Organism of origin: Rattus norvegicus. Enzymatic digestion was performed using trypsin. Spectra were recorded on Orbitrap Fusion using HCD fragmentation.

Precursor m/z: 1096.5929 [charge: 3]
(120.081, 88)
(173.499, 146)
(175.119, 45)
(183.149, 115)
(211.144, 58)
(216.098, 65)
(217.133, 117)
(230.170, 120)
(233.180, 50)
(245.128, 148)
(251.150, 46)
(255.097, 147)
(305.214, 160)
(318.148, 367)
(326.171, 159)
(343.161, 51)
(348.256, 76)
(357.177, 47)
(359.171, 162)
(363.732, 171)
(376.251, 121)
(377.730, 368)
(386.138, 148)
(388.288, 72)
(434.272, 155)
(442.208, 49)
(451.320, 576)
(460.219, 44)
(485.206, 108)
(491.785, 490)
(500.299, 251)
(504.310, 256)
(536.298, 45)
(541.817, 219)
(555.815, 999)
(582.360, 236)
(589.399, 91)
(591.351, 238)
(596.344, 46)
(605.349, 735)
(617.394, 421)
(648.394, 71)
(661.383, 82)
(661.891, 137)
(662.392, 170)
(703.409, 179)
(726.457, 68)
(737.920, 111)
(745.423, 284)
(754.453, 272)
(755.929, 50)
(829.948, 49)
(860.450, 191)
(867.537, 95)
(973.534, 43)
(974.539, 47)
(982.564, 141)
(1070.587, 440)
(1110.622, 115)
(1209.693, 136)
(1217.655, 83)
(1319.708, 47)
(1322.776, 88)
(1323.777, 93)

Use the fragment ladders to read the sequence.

The precursor at m/z 1096.5929, charge 3+, has a neutral mass of 3286.757 Da.

y ions, from the C-terminus, starting at water plus a proton (19.018):
y1 451.320: +432.302 = K(+304.21)
y2 582.360: +131.040 = M
y3 745.423: +163.063 = Y
y4 860.450: +115.027 = D
y5 973.534: +113.084 = L/I
y6 1070.587: +97.053 = P
y7 1217.655: +147.068 = F
MH+ exceeds the last y ion by 2070.11, corresponding to residues not identified by this step

Beginning at a proton (1.007), read the b ions from the N-terminus:
b1 376.251: +375.244 = A with the terminal +304.21
b2 504.310: +128.059 = Q
b3 617.394: +113.084 = L/I
b4 754.453: +137.059 = H
b5 867.537: +113.084 = L/I
b6 982.564: +115.027 = D
b7 1110.622: +128.058 = Q
b8 1209.693: +99.071 = V
b9 1322.776: +113.083 = L/I

Between the cleavages of b 1322.776 and y 1217.655, by the precursor mass: 748.34 = residues not identified by this step

What the steps support is [+304.2071]-AQLHLDQVL[gap 748.34]FPLDYMK[+304.2071]; they leave the rest open. I and L are not distinguished.

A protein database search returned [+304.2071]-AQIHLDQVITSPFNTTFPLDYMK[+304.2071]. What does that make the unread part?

748.34 Da is TSPFNTT, whose residues add up to 748.339.
The whole peptide comes to 3286.756 Da, against 3286.757 measured.

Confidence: secure
What each peak is: 120.081 is immonium F | 183.149 is internal PL-CO | 211.144 is internal PL | 216.098 is internal NT | 217.133 is internal PF-CO | 245.128 is internal PF | 251.150 is internal IH | 305.214 is whole tag | 326.171 is internal PLD | 343.161 is internal DQV | 348.256 is a1 | 357.177 is internal LDQ | 359.171 is internal PFN | 376.251 is b1 | 377.730 is b4²⁺ | 434.272 is b5²⁺ | 451.320 is y1 | 460.219 is internal PFNT | 491.785 is b6²⁺ | 504.310 is b2 | 555.815 is b7²⁺ | 582.360 is y2 | 589.399 is a3 | 596.344 is b8-H2O²⁺ | 605.349 is b8²⁺ | 617.394 is b3 | 661.891 is b9²⁺ | 662.392 is b9²⁺ isotope | 703.409 is b10-H2O²⁺ | 726.457 is a4 | 745.423 is y3 | 754.453 is b4 | 755.929 is b11²⁺ | 860.450 is y4 | 867.537 is b5 | 973.534 is y5 | 974.539 is y5 isotope | 982.564 is b6 | 1070.587 is y6 | 1110.622 is b7 | 1209.693 is b8 | 1217.655 is y7 | 1322.776 is b9 | 1323.777 is b9 isotope